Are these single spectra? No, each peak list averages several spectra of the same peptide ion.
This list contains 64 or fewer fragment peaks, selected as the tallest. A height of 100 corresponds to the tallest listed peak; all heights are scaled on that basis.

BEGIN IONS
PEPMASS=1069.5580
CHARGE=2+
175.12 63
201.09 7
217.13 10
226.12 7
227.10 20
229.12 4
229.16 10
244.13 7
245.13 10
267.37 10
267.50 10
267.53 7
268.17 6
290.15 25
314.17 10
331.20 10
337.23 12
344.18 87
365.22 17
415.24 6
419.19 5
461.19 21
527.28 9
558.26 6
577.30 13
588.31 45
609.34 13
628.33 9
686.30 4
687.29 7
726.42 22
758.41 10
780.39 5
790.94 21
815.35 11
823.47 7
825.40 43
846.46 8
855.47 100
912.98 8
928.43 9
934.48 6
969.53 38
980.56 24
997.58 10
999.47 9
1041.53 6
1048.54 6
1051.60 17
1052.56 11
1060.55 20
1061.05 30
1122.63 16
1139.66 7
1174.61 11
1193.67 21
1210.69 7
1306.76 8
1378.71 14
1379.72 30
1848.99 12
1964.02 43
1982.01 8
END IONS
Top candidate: AEIDEEQLAAAPVIIREDR, firm, 99%
Molecular formula: C91H152N26O33
Share of listed intensity explained: 53%
Cleavages seen: 12 of 18
Species: Escherichia coli
Order taken from the database: A1-E2, P12-R16
Fragment annotation: 175.12 [y(1)]; 201.09 [b(2)]; 229.12 [int ID]; 268.17 [int APV]; 290.15 [y(2)]; 314.17 [b(3)]; 419.19 [y(3)]; 687.29 [b(6)]; 726.42 [y(13)^2+]; 790.94 [y(14)^2+]; 815.35 [b(7)]; 846.46 [y(15)-18^2+]; 855.47 [y(15)^2+]; 912.98 [y(16)^2+]; 928.43 [b(8)]; 969.53 [y(17)^2+]; 980.56 [y(8)-17]; 997.58 [y(8)]; 999.47 [b(9)]; 1051.60 [y(9)-17]; 1060.55 [p-18^2+]; 1061.05 [p-17^2+]; 1122.63 [y(10)-17]; 1139.66 [y(10)]; 1193.67 [y(11)-17]; 1210.69 [y(11)]; 1306.76 [y(12)-17]; 1848.99 [b(17)]; 1964.02 [b(18)]

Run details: Source organism: Escherichia coli. For these spectra the fragmentation method was HCD.